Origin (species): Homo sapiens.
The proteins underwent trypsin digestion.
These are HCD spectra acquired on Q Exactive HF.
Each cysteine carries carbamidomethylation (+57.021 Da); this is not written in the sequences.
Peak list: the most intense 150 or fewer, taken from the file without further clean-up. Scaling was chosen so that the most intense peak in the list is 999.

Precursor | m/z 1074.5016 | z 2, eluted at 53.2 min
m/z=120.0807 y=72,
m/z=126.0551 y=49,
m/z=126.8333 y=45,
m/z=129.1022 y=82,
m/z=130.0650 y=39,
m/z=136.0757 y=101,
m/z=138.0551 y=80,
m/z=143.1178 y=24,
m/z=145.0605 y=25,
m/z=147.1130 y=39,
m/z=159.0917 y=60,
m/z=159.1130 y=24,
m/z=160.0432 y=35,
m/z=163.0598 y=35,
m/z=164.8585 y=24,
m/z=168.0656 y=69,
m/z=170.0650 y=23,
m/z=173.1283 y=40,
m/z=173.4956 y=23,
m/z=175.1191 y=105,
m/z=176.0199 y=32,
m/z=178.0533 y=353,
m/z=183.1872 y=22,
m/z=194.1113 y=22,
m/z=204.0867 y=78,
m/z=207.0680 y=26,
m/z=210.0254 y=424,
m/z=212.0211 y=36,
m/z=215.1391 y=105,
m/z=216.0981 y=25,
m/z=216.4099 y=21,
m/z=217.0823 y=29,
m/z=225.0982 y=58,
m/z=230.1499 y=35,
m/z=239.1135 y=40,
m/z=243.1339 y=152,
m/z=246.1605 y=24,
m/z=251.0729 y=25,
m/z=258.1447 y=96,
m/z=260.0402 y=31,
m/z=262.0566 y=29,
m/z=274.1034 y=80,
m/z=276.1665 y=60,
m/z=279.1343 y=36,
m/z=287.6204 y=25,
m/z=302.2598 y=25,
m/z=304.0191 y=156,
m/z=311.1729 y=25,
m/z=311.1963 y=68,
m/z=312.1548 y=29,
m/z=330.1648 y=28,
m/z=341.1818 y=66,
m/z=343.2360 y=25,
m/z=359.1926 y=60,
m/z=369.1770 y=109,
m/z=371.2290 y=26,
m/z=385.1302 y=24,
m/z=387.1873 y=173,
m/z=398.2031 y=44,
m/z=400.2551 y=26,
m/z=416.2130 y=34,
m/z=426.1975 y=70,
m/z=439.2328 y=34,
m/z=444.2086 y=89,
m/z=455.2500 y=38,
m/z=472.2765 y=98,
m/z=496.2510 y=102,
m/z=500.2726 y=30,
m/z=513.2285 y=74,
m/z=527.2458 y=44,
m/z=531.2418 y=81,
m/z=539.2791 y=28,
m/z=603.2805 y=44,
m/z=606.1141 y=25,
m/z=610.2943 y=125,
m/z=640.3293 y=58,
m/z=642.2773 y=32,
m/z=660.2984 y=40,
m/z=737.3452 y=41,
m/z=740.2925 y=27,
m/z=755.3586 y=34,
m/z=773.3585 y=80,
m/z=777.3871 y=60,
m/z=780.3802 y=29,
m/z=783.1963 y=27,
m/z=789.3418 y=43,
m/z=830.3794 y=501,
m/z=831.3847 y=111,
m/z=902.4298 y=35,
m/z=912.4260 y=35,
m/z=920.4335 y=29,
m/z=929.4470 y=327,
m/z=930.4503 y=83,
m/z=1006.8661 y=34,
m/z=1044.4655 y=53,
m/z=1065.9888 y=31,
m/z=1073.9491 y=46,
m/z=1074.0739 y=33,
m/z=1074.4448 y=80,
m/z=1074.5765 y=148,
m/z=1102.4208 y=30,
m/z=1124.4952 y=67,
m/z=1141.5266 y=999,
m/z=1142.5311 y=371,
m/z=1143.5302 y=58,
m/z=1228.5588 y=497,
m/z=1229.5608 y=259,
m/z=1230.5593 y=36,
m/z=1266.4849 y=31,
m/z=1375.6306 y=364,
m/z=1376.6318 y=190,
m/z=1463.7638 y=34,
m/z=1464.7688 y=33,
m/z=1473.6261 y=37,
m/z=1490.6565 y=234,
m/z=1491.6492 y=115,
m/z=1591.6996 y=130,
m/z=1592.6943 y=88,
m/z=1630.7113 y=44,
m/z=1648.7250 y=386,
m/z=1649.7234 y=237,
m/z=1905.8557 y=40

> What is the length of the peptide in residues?
It has 20 residues.

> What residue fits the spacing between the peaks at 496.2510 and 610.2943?
A gap of 114.0433 fits asparagine (N), residue mass 114.0429.

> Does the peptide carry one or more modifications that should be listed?
Modifications to report: none.

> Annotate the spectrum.
175.12 [y1 +R], 276.17 [y2 +T], 439.23 [y3 +Y], 496.25 [y4 +G], 610.29 [y5 +N], 830.38 [y7 +GY], 929.45 [y8 +V], 1044.47 [y9 +D], 1141.53 [y10 +P], 1228.56 [y11 +S], 1490.66 [y13 +DF], 1591.70 [y14 +T], 1648.73 [y15 +G], 1905.86 [y18 +SGL], 243.13 [b2 +IE], 330.16 [b3 +S], 387.19 [b4 +G], 500.27 [b5 +L], 920.43 [b9], 1375.63 [b14], 912.43 [y8-NH3], 1124.50 [y10-NH3], 1473.63 [y13-NH3], 1630.71 [y15-H2O], 312.15 [b3-H2O], 369.18 [b4-H2O], 539.28 [b6-H2O], 640.33 [b7-H2O], 755.36 [b8-H2O], 902.43 [b9-H2O], 215.14 [a2], 359.19 [a4], 472.28 [a5], 1065.99 [parent-NH3^2], 145.06 [internal SG], 217.08 [internal ES], 258.14 [internal SGL], 274.10 [internal ESG], 120.08 [imm. F], 136.08 [imm. Y], 831.38 [y7+i], 930.45 [y8+i], 1142.53 [y10+i], 1143.53 [y10+2i], 1229.56 [y11+i], 1230.56 [y11+2i], 1376.63 [b14+i], 1491.65 [y13+i], 1592.69 [y14+i], 1649.72 [y15+i]

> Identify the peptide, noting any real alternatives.
IESGLGTDFSPDVGYNGYTR (confident, 99%)

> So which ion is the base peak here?
m/z 1141.5266 = y10; the last 10 residues (PDVGYNGYTR), charge 1+.